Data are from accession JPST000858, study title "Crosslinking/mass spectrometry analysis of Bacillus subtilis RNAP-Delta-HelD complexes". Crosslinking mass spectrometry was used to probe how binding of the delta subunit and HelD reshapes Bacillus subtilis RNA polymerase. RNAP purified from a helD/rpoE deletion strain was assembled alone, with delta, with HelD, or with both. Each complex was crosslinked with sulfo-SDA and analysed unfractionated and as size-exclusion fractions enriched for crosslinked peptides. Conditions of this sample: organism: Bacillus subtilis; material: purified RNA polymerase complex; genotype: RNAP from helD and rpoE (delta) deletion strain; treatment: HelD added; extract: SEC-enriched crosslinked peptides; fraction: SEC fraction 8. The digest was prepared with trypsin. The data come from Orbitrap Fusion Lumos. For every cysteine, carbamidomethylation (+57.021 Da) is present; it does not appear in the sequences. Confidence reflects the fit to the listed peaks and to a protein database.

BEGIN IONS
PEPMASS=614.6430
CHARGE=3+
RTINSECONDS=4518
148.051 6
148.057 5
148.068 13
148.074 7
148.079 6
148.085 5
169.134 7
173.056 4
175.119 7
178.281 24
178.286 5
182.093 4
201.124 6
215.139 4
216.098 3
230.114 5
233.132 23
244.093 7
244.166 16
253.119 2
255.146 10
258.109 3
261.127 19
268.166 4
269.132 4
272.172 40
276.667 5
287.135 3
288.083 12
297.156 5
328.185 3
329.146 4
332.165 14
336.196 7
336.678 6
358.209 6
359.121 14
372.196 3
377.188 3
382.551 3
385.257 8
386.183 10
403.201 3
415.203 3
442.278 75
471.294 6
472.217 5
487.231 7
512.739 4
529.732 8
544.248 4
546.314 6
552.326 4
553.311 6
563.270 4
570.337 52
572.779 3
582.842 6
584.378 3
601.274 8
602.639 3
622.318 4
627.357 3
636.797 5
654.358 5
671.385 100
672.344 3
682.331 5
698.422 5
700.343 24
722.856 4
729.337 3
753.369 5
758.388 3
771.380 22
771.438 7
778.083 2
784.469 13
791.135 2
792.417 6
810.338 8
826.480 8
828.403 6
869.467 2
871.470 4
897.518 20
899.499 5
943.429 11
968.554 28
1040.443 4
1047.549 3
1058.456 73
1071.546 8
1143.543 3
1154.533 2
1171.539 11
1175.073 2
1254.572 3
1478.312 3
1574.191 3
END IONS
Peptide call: TFHTGGVAGDDITQGLPR, 0.99
Monoisotopic mass: 1840.9068 Da; Error: +0.2 ppm; Bonds covered: 15 of 17; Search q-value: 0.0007; Precursor neutral mass: 1840.907 Da; Stretches of unproven order: T1-H3
Identified fragments: y1 (175.119), y2 (272.172), y3 (385.257), y4 (442.278), y5 (570.337), y6 (671.385), y6++ (336.196), y7 (784.469), y8 (899.499), y10 (1071.546), b3 (386.183), b4 (487.231), b5 (544.248), b6 (601.274), b7 (700.343), b8 (771.380), b9 (828.403), b10 (943.429), b10++ (472.217), b11 (1058.456), b11++ (529.732), b12 (1171.539), b13++ (636.797), b15++ (729.337), y2-NH3 (255.146), y5-NH3 (553.311), y6-NH3 (654.358), b7-H2O (682.331), b8-H2O (753.369), b8-H2O++ (377.188), b11-H2O (1040.443), b13-H2O (1254.572), a7 (672.344), a12 (1143.543), int(GD) (173.056), int(IT) (215.139), int(TGG) (216.098), int(TQ) (230.114), int(AGD) (244.093), int(GLP) (268.166), int(TQG) (287.135), int(GDD) (288.083), int(AGDD) (359.121)